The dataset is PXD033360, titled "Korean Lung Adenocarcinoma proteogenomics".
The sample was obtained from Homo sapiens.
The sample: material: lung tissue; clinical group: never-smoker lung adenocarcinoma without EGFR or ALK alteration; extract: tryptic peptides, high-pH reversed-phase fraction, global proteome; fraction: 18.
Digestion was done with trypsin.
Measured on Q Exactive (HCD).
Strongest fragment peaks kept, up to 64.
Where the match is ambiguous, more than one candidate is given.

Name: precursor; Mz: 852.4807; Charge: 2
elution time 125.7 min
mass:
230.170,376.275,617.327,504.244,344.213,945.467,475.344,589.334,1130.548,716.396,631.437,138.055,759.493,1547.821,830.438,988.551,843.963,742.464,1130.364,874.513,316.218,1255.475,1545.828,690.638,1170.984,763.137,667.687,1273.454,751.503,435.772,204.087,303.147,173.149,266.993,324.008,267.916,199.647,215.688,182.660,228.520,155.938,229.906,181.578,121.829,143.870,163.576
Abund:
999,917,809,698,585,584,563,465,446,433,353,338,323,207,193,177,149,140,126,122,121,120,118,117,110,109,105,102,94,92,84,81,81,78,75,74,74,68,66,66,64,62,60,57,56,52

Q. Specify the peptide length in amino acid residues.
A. Residues: 11.

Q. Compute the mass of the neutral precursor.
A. It comes to 1702.947 Da, via (m/z − 1.00728) × 2.

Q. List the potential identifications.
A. (tmt)-NC(cam)LVNDQGVVK(tmt) (very high)

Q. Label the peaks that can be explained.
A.
- 230.170: whole tag
- 316.218: a1
- 344.213: b1
- 376.275: y1
- 475.344: y2
- 504.244: b2
- 589.334: a3
- 617.327: b3
- 631.437: y4
- 716.396: b4
- 742.464: y5-NH3
- 759.493: y5
- 830.438: b5
- 843.963: prec-NH3^2+
- 874.513: y6
- 945.467: b6
- 1130.548: b8

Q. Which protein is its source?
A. Tyrosine-protein kinase BTK (BTK, Q06187), residues 526 to 536.

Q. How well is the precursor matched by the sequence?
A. theoretical_mz=852.4794; error=+1.6 ppm.